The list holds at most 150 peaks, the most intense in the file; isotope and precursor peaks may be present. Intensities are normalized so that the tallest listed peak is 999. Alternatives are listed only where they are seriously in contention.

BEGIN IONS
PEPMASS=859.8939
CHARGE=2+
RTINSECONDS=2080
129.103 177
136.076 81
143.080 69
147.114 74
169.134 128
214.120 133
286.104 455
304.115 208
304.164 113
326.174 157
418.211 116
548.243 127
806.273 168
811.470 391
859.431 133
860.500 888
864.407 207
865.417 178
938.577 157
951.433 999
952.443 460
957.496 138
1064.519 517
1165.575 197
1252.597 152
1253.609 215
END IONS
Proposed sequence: SSEYSTLSSSVASEER (confidence 0.90)
PTMs: none | Chemical formula: C69H111N19O32 | Backbone bonds with an ion: 7 of 15 | Observed mass: 1717.773 Da | Stretches of unproven order: S1-E3, S9-E14, E15-R16
Marked peaks: 304.164 -> y2, 864.407 -> y8, 951.433 -> y9, 1064.519 -> y10, 1165.575 -> y11, 1252.597 -> y12, 304.115 -> b3, 286.104 -> b3-H2O, 136.076 -> Imm-Y, 865.417 -> y8 13C, 952.443 -> y9 13C, 1253.609 -> y12 13C

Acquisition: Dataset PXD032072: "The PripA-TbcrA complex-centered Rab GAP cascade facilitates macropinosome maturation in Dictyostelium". Sample from Dictyostelium discoideum. The study identifies the PripA-TbcrA complex acting as a Rab GAP cascade during macropinosome maturation in Dictyostelium. Proteins bound to PripA-GFP were pulled down with anti-GFP beads, separated by SDS-PAGE, and each lane was cut into three slices for LC-MS/MS. The protease here was trypsin. How were the spectra acquired? On Q Exactive, using HCD.